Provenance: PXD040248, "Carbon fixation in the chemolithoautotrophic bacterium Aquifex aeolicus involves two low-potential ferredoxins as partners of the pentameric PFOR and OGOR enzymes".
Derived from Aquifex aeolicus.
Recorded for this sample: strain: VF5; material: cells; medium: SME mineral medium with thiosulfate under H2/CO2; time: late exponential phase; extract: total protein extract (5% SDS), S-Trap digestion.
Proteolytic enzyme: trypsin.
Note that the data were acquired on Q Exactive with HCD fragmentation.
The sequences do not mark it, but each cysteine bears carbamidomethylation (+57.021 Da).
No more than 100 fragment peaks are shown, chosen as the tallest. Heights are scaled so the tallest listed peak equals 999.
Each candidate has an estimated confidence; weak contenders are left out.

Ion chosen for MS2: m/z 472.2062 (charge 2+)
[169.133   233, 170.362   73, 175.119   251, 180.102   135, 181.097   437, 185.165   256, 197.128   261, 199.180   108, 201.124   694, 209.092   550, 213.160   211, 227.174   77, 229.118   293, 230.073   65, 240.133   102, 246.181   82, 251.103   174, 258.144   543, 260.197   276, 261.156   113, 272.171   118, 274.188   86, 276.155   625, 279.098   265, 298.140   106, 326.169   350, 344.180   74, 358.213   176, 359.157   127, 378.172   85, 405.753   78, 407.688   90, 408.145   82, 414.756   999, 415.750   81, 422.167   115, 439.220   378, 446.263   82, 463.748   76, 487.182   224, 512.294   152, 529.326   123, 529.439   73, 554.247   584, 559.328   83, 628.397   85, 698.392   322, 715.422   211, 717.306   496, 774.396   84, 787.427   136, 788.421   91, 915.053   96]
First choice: EPYDYEK (0.98)
Modified residues: none | Molecular formula: C43H58N8O16 | Calculated monoisotopic mass: 942.3971 Da | Error: +0.8 ppm | Bonds covered: 5 of 6 | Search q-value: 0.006 | Taxon: Aquifex aeolicus | Neutral mass: 942.398 Da | Order taken from the database: E6-K7
Ion assignments:
b2-H2O: 209.092
y2-H2O: 258.144
y2: 276.155
y5++: 359.157
y6++: 407.688
y3: 439.220
b4-H2O: 487.182
y4: 554.247
y5: 717.306